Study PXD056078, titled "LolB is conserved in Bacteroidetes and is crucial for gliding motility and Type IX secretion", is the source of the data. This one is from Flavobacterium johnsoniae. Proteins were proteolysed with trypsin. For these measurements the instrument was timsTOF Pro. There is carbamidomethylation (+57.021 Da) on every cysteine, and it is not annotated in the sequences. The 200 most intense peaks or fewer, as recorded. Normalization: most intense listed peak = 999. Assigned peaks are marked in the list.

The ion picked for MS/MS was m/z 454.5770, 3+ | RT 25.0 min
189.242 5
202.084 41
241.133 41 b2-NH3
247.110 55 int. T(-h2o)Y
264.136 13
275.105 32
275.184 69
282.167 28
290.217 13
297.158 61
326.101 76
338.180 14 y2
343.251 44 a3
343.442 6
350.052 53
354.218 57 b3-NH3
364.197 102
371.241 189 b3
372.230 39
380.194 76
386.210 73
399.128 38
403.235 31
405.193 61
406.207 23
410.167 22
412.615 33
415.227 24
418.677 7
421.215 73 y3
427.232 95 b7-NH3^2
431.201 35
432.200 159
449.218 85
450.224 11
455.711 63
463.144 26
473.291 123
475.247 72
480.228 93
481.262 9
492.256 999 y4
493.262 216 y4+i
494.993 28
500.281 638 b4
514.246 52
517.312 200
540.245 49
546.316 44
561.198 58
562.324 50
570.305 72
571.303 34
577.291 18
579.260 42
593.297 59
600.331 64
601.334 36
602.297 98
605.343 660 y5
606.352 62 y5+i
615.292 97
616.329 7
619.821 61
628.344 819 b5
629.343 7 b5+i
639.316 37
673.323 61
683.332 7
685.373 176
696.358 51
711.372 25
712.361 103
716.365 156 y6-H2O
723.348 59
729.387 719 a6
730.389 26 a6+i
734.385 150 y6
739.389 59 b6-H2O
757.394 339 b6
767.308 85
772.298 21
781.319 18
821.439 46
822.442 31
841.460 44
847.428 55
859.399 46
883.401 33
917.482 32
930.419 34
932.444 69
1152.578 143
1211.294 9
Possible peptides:
#1 TRLEQEIAT(-h2o)YR (90%)
Mods: dehydration on T9
Monoisotopic mass: 1360.7099 Da
Error: -0.5 ppm
Backbone bonds with an ion: 7 of 10
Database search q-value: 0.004
Neutral mass: 1360.709 Da